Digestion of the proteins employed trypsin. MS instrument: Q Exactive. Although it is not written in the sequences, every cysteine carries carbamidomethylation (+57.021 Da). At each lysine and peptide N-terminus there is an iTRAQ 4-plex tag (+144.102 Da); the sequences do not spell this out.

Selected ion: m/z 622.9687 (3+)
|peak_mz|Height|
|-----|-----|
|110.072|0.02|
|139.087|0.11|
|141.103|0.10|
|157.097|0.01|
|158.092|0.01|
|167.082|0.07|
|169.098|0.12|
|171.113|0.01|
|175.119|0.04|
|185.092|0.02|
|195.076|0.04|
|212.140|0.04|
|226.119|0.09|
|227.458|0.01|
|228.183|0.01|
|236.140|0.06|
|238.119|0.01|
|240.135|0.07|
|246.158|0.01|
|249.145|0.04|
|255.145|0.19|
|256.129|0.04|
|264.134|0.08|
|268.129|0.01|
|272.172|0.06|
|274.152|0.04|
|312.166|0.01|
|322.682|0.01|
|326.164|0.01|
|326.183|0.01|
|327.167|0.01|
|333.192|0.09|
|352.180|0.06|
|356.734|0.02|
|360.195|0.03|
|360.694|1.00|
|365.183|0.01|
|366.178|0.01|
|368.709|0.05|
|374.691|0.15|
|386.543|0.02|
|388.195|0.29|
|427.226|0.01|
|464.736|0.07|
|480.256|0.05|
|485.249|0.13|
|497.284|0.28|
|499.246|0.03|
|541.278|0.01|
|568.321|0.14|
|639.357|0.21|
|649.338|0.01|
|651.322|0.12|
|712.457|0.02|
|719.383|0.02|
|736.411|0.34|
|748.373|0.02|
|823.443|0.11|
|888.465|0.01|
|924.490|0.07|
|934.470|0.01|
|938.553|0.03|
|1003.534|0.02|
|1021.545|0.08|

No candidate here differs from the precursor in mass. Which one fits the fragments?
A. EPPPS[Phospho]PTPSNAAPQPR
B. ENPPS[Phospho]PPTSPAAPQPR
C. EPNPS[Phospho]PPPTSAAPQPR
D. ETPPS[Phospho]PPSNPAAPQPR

Answer: B
Per candidate, the matched b and y ions number 7 for A, 14 for B, 10 for C and 9 for D.

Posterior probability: 0.99
Peak identities: 141.10 [PA-CO internal]; 157.10 [SP-CO internal]; 158.09 [y1-NH3]; 167.08 [SP-H2O internal]; 169.10 [PA internal]; 175.12 [y1]; 185.09 [SP internal]; 226.12 [PQ internal]; 238.12 [SPA-H2O internal]; 240.14 [PAA internal]; 246.16 [a1]; 249.15 [y4^2]; 255.15 [y2-NH3]; 256.13 [SPA internal]; 272.17 [y2]; 274.15 [b1]; 327.17 [SPAA internal]; 368.71 [y7^2]; 388.20 [b2]; 480.26 [y4-NH3]; 485.25 [b3]; 497.28 [y4]; 568.32 [y5]; 639.36 [y6]; 651.32 [b5-H3PO4]; 719.38 [y7-NH3]; 736.41 [y7]; 748.37 [b6-H3PO4]; 823.44 [y8]; 924.49 [y9]; 1003.53 [y10-H2O]; 1021.55 [y10]